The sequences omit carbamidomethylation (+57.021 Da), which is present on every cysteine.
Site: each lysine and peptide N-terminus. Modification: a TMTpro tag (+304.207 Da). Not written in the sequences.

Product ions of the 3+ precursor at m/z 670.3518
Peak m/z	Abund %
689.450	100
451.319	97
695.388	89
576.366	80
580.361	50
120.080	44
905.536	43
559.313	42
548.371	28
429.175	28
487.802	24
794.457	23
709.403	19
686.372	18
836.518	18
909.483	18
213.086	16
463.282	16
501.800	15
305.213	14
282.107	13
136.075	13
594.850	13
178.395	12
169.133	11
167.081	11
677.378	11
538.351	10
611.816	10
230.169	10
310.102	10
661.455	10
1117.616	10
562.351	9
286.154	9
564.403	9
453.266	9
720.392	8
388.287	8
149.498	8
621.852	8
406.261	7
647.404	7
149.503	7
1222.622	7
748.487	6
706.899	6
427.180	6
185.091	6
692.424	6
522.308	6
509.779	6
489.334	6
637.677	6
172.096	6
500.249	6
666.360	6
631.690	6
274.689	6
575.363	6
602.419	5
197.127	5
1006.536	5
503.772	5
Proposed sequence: TGLLFS[+79.9663]PDVDEK [firm]
Bond coverage: 11 of 11; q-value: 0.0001; From protein: Rho GTPase-activating protein 11A (ARHGAP11A, Q6P4F7); Location: 479-490; Taxon: Homo sapiens; Neutral mass: 2008.034 Da; Order taken from the database: none
Fragment ions:
y1: 451.319
y2: 580.361
y3: 695.388
y4: 794.457
y5: 909.483
y6: 1006.536
y6²⁺: 503.772
b1: 406.261
b2: 463.282
b3: 576.366
b4: 689.450
b5: 836.518
y2-H2O: 562.351
y3-H2O: 677.378
y8-H3PO4: 1222.622
y8-H3PO4²⁺: 611.816
b6-H3PO4: 905.536
b8-H3PO4: 1117.616
a3: 548.371
a4: 661.455
internal PD-CO: 185.091
internal PD: 213.086
internal PDVD: 427.180
immonium F: 120.080
intact tag: 305.213

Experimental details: Species: Homo sapiens. The sample: extract: phosphopeptide enrichment (Fe-NTA). Protease used: trypsin. Data were collected with HCD fragmentation on Orbitrap Fusion Lumos.